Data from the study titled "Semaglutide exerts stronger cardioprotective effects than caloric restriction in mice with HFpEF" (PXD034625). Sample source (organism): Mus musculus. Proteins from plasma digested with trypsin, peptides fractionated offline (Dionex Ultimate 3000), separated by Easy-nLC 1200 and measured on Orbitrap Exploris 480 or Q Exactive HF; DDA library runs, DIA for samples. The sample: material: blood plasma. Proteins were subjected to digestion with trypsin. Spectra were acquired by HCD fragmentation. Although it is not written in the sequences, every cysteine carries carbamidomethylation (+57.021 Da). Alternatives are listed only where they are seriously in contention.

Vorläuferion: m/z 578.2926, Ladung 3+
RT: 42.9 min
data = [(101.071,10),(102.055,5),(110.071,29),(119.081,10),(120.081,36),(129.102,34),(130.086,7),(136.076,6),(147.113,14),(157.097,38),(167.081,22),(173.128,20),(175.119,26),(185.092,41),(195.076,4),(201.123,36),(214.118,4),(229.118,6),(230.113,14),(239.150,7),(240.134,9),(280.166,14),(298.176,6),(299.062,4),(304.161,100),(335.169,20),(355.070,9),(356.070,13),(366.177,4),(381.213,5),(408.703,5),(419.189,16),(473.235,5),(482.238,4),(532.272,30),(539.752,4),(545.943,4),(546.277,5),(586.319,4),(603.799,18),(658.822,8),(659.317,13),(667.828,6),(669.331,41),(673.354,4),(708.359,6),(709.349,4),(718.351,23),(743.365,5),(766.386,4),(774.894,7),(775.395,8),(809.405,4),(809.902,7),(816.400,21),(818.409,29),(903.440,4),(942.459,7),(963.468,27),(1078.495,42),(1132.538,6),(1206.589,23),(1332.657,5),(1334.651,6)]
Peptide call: PSLTQKDFFHLDER
Confidence in the match: very high, 99%
PTMs: none
Theoretical neutral mass: 1731.8580 Da
Precursor mass error: -1.2 ppm
Matched intensity: 83%
From protein: Alpha-2-antiplasmin (Serpinf2, Q61247)
Location: 247-260
Measured neutral mass: 1731.856 Da
Termini: one end was not made by the enzyme
Residues whose order the peaks leave open: none
Labelled peaks: 101.071 is immonium Q; 102.055 is immonium E; 110.071 is immonium H; 120.081 is immonium F; 157.097 is a2; 167.081 is b2-H2O; 173.128 is internal SL-CO; 175.119 is y1; 185.092 is b2; 201.123 is internal SL; 229.118 is internal LD; 230.113 is internal TQ; 280.166 is b3-H2O; 298.176 is b3; 304.161 is y2; 335.169 is y5²⁺; 366.177 is internal HLD; 381.213 is b4-H2O; 408.703 is y6²⁺; 419.189 is y3; 473.235 is y7-H2O²⁺; 482.238 is y7²⁺; 532.272 is y4; 539.752 is y8²⁺; 545.943 is y13³⁺; 546.277 is y13³⁺+i; 603.799 is y9²⁺; 658.822 is y10-H2O²⁺; 659.317 is y10-NH3²⁺; 667.828 is y10²⁺; 669.331 is y5; 709.349 is y11-H2O²⁺; 718.351 is y11²⁺; 766.386 is y12-NH3²⁺; 774.894 is y12²⁺; 775.395 is y12²⁺+i; 809.405 is y13-H2O²⁺; 809.902 is y13-NH3²⁺; 816.400 is y6; 818.409 is y13²⁺; 963.468 is y7; 1078.495 is y8; 1206.589 is y9; 1334.651 is y10